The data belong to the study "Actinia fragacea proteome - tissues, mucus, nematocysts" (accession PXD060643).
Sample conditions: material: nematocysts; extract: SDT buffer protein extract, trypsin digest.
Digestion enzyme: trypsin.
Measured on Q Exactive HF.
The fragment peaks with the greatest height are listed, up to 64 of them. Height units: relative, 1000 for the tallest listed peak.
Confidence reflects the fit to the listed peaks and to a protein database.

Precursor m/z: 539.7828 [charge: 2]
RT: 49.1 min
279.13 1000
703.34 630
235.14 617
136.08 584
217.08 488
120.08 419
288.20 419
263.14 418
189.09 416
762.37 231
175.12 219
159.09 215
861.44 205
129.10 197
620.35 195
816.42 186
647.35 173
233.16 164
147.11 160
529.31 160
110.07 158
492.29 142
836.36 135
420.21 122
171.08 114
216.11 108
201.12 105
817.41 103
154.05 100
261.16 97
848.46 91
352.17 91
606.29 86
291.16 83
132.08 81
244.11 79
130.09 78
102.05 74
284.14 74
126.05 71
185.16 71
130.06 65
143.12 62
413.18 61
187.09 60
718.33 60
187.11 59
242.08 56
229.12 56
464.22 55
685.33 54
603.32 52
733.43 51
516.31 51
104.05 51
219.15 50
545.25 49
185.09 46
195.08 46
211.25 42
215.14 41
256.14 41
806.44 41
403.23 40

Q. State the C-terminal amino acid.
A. The residue is lysine (K).

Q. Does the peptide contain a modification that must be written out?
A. Nope.

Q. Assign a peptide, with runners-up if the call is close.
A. YVIPWEGSK
Estimated probability: 0.99
Runners-up: none

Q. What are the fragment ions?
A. 102.05 is Imm-E; 129.10 is y1-H2O; 130.09 is y1-NH3; 136.08 is Imm-Y; 147.11 is y1; 159.09 is Imm-W; 235.14 is a2; 263.14 is b2; 291.16 is y3; 352.17 is y6 2+; 413.18 is internal PWE; 420.21 is y4; 606.29 is y5; 685.33 is y6-H2O; 703.34 is y6; 816.42 is y7

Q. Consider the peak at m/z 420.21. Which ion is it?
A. Peak m/z 420.21 -> y4: the last 4 residues (EGSK), charge 1+.

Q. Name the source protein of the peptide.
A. N-acetylphosphatidylethanolamine-hydrolyzing phospholipase D (LOC116305450, A0A6P8IVS9, Actinia tenebrosa), residues 22 to 30.

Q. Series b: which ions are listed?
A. b2.